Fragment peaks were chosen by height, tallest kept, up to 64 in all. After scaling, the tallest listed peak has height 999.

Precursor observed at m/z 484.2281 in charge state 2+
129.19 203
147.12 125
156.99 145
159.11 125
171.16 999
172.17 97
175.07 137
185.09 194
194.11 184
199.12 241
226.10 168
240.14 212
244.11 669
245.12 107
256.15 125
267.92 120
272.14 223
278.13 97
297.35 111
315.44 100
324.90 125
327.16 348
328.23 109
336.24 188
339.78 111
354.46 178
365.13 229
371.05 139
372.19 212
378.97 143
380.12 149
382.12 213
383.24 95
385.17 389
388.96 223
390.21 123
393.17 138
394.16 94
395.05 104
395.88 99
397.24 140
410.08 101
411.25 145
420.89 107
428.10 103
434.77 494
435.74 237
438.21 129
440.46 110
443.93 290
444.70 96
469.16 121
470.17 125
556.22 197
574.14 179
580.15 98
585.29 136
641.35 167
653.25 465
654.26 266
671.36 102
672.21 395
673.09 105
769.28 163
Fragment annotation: y1 +K = 147.12, y2 +P = 244.11, y3 +S[Phospho] = 411.25, y5 +SS = 585.29, y6 +S = 672.21, y7 +P = 769.28, y7(2+) = 385.17, b2 +VV = 199.12, b5 +PSS = 470.17, y2-H2O = 226.10, y6-H3PO4 = 574.14, y7-H3PO4 = 671.36, b3-H2O = 278.13, b4-H2O = 365.13, a2 = 171.16, y6 13C = 673.09
Match: VVPSSSS[Phospho]PK (prob. 95%)
Modified residues: phosphorylation on S7
Error: -0.7 ppm
Species: Mus musculus

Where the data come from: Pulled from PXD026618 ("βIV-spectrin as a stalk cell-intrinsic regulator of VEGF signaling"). Sample source (organism): Mus musculus. Conditions of this sample: material: endothelial cells; extract: phosphopeptide enrichment, TiO2. Instrument = Orbitrap Fusion Lumos. Low-resolution MS/MS; allow 0.5 m/z on fragment masses.